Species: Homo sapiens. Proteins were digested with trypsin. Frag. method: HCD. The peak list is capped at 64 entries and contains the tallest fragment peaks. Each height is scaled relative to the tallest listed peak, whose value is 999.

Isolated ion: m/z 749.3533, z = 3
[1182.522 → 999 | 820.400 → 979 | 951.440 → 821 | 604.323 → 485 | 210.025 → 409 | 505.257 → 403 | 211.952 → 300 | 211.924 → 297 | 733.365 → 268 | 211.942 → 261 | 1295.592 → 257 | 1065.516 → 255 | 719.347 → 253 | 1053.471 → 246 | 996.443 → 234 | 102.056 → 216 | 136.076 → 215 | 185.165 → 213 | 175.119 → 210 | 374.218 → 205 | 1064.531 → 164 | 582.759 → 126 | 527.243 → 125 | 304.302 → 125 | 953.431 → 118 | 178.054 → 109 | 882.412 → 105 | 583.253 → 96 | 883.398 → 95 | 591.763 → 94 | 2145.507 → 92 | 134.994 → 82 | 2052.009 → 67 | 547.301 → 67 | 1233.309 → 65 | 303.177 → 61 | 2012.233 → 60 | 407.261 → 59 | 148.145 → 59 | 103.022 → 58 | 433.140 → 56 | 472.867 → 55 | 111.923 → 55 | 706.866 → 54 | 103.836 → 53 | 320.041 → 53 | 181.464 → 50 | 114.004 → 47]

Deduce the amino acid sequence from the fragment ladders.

Since the precursor at m/z 749.3533 has charge 3+, its neutral mass is 2245.038 Da.

y ions read from the C-terminal end; the starting point is water plus a proton (19.018):
y1 175.119: +156.101 = R
y2 303.177: +128.058 = Q
y3 374.218: +71.041 = A
y4 505.257: +131.039 = M
y6 733.365: +228.108 = maybe D + L/I, or E + V, or M + P; order not shown
y7 820.400: +87.035 = S
y8 951.440: +131.040 = M
y9 1064.531: +113.091 = L/I
MH+ - last y ion: 1181.51 = residues left unassigned

The b ions, taken from the N-terminus, build up from a proton (1.007):
b? 547.301: +546.294 = residues left unassigned
b? 604.323: +57.022 = G
b? 719.347: +115.024 = D
b? 882.412: +163.065 = Y
b? 996.443: +114.031 = N
b? 1053.471: +57.028 = G
b? 1182.522: +129.051 = E
b? 1295.592: +113.070 = L/I

What the steps support is [546.294]GDYNGELMS[228.108]MAQR; they leave the rest open. Read L as L or I.

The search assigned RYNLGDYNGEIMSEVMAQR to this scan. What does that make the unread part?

546.294 Da is RYNL, whose residues add up to 546.291.
228.108 Da is EV, whose residues add up to 228.111.
The peptide's calculated mass is 2245.026 Da.

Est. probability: 99%
Assigned peaks:
y1 175.12
y2 303.18
y3 374.22
y4 505.26
y6 733.37
y7 820.40
y8 951.44
y9 1064.53
b4 547.30
b5 604.32
b6 719.35
b7 882.41
b8 996.44
b9 1053.47
b9^2 527.24
b10 1182.52
b10^2 591.76
b11 1295.59
b10-18^2 582.76
b10-17^2 583.25
imm. E 102.06
imm. Y 136.08